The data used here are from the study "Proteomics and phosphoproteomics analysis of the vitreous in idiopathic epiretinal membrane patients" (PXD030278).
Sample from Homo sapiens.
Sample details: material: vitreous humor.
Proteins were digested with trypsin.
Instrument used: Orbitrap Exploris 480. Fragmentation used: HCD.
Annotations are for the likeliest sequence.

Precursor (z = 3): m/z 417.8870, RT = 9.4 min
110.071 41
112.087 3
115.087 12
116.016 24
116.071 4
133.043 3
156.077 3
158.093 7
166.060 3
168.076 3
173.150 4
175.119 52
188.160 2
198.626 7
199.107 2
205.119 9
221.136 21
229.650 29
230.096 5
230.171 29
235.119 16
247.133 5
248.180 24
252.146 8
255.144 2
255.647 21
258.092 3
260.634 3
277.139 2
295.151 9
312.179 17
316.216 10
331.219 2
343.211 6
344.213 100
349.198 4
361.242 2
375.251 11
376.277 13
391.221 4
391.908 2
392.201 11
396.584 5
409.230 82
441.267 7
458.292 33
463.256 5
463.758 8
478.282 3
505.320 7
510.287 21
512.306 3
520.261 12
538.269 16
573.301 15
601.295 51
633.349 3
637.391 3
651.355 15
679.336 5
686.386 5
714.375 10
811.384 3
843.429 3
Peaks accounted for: H immonium at 110.071, R-NH3 immonium at 112.087, C(cam) immonium at 133.043, y1-NH3 at 158.093, y1 at 175.119, y3 2+ at 205.119, internal PC[Carbamidomethyl]-CO at 230.096, tag ion at 230.171, internal PH at 235.119, internal PC[Carbamidomethyl] at 258.092, y4-H2O 2+ at 260.634, y2-NH3 at 295.151, y2 at 312.179, a1 at 316.216, b1 at 344.213, y3-H2O at 391.221, y3-NH3 at 392.201, y3 at 409.230, b2 at 441.267, y4-H2O at 520.261, y4 at 538.269, a3 at 573.301, b3 at 601.295, y5-H2O at 633.349, y5 at 651.355, a4 at 686.386, b4 at 714.375, y6 at 811.384, b5 at 843.429
Proposed peptide: [TMT6plex]-NPC[Carbamidomethyl]LEPHR, probability 0.99
Chemical formula: C50[13C]4H87N16[15N]O15S; Calculated monoisotopic mass: 1250.6393 Da; Intensity explained: 64%; Backbone bonds with an ion: 7 of 7; Protein match: Biotinidase (BTD, P43251); Residues whose order the peaks leave open: none